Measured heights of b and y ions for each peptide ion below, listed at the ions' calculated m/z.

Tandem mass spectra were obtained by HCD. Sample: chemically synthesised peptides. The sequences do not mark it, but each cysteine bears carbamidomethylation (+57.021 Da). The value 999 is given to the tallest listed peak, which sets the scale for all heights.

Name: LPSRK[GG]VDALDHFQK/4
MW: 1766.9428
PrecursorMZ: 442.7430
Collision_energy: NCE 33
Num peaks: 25
147.113 410 y1
211.144 60 b2
275.171 240 y2
280.153 310 y4(2+)
337.666 110 y5(2+)
394.208 120 y6(2+)
422.240 490 y3
429.727 250 y7(2+)
487.241 80 y8(2+)
490.932 40 y11(3+)
491.277 160 b8(2+)
519.943 310 y12(3+)
541.286 120 b13(3+)
552.294 999 y13(3+)
559.299 519 y4
605.333 40 b10(2+)
673.862 40 b11(2+)
674.326 599 y5
735.894 50 y11(2+)
779.410 400 y12(2+)
787.410 260 y6
858.447 270 y7
973.474 220 y8
981.548 100 b8
1072.542 30 y9

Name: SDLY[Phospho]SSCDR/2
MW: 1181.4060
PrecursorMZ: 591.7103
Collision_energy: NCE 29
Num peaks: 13
175.119 90 y1
203.066 180 b2
290.146 40 y2
316.150 200 b3
450.177 100 y3
490.681 849 y7(2+)
537.209 230 y4
548.194 60 y8(2+)
559.180 130 b4
624.241 999 y5
867.270 949 y6
980.354 260 y7
1095.381 20 y8

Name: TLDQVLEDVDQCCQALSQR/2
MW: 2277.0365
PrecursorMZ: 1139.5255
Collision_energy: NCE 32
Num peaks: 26
175.119 250 y1
215.139 380 b2
303.178 220 y2
330.166 250 b3
390.210 999 y3
458.225 519 b4
503.294 370 y4
557.293 490 b5
574.331 350 y5
670.377 140 b6
702.389 150 y6
799.420 90 b7
861.383 20 y14(2+)
862.420 250 y7
914.447 100 b8
1013.515 60 b9
1022.451 360 y8
1128.542 20 b10
1150.509 430 y9
1265.536 729 y10
1364.604 310 y11
1479.631 509 y12
1608.674 460 y13
1704.720 50 b14
1721.758 460 y14
1820.827 80 y15

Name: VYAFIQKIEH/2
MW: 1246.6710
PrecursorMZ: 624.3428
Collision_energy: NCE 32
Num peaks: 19
156.077 609 y1
263.139 999 b2
285.119 170 y2
334.176 579 b3
384.224 90 y6(2+)
398.203 130 y3
457.758 220 y7(2+)
481.245 120 b4
493.277 460 y8(2+)
526.298 300 y4
574.809 390 y9(2+)
594.329 40 b5
654.357 330 y5
767.441 470 y6
914.509 480 y7
963.566 80 b8
985.547 719 y8
1092.609 110 b9
1148.610 90 y9

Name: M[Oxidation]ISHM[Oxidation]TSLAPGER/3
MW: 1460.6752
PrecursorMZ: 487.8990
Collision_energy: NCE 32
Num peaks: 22
175.119 110 y1
229.622 350 y4(2+)
261.127 30 b2
265.140 20 y5(2+)
304.162 20 y2
316.630 30 b5(2+)
361.183 140 y3
367.154 40 b6(2+)
410.670 40 b7(2+)
458.236 999 y4
485.218 30 b4
529.273 360 y5
557.769 20 y10(2+)
601.285 30 y11(2+)
632.253 20 b5
642.357 190 y6
729.389 90 y7
820.333 110 b7
830.437 60 y8
933.417 40 b8
977.472 20 y9
1004.454 20 b9

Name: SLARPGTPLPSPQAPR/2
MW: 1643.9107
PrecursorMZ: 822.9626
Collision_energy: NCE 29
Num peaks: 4
428.262 666 b4
893.520 333 b9
962.542 333 y9
1217.664 999 y12

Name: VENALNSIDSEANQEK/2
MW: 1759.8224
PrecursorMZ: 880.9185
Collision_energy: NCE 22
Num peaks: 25
147.113 68 y1
229.118 79 b2
276.155 68 y2
343.161 170 b3
414.198 307 b4
518.257 136 y4
527.282 295 b5
589.294 170 y5
641.325 159 b6
674.323 91 y12(2+)
728.357 91 b7
766.863 227 y14(2+)
805.369 216 y7
831.384 79 y15(2+)
841.441 114 b8
920.396 624 y8
956.468 57 b9
1033.480 238 y9
1120.512 431 y10
1172.543 57 b11
1234.555 999 y11
1347.639 307 y12
1418.676 57 y13
1485.682 57 b14
1532.719 68 y14

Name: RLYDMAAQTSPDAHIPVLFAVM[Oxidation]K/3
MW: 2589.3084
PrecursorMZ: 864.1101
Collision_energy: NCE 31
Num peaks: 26
147.113 90 y1
294.148 240 y2
525.755 60 b9(2+)
548.283 160 b4
611.322 90 y5
679.323 80 b5
710.830 90 b13(2+)
724.406 70 y6
750.360 140 b6
779.359 999 b14(2+)
821.397 130 b7
835.901 529 b15(2+)
920.527 689 y8
933.962 120 b17(2+)
949.456 160 b8
956.503 60 y18(2+)
990.504 320 b18(2+)
1033.611 120 y9
1050.504 120 b9
1064.038 100 b19(2+)
1099.557 170 b20(2+)
1137.536 310 b10
1149.091 90 b21(2+)
1349.615 220 b12
1420.653 290 b13
1453.787 60 y13

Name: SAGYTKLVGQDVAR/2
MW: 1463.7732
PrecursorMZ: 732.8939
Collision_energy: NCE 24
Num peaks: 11
345.224 333 y3
480.209 166 b5
543.817 333 y10(2+)
645.331 999 y6
653.859 500 y12(2+)
721.388 500 b7
744.400 666 y7
820.456 500 b8
857.484 666 y8
985.579 333 y9
1086.627 333 y10